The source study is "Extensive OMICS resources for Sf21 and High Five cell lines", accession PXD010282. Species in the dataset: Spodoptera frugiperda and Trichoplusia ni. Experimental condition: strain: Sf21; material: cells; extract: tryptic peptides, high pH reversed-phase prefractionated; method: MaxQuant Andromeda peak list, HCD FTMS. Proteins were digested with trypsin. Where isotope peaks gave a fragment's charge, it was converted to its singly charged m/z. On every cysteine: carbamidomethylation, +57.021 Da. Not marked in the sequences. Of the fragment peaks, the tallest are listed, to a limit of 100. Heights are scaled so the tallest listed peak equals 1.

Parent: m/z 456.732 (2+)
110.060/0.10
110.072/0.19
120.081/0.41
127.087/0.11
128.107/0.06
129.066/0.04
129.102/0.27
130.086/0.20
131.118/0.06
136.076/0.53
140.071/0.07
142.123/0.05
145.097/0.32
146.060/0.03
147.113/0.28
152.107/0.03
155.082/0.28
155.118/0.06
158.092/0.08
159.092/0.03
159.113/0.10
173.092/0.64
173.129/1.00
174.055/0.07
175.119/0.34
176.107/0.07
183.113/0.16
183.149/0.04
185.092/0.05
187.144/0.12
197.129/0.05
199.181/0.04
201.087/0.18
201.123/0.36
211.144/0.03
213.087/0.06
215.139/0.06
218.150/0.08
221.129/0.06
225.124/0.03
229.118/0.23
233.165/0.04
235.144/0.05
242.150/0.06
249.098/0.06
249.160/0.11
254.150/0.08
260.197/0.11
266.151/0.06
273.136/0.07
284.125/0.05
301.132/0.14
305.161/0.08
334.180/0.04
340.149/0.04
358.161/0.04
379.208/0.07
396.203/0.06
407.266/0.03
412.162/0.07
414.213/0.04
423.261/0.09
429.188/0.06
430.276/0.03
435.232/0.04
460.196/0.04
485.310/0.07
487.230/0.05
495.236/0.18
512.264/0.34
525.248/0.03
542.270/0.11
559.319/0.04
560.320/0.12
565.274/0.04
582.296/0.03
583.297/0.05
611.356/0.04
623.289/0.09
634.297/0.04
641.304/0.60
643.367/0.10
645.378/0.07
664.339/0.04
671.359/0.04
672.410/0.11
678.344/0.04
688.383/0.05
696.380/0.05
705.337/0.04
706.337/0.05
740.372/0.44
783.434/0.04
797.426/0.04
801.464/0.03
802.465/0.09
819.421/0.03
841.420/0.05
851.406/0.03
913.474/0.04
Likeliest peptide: ATVEW[+3.9949]FR (probable)
Formula: C42H61N11O12
Calculated mass: 911.4501 Da
Bond coverage: 5 of 6
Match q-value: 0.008
Precursor neutral mass: 911.449 Da
Stretches of unproven order: W5-F6
Fragment ions: {"Imm-F": 120.081, "a2": 145.097, "b2-H2O": 155.082, "y1-NH3": 158.092, "Imm-W": 159.092, "b2": 173.092, "y1": 175.119, "b3-H2O": 254.150, "y2-NH3": 305.161, "y3-NH3": 495.236, "y3": 512.264, "y4-H2O": 623.289, "y4": 641.304, "y5": 740.372, "y6": 841.420}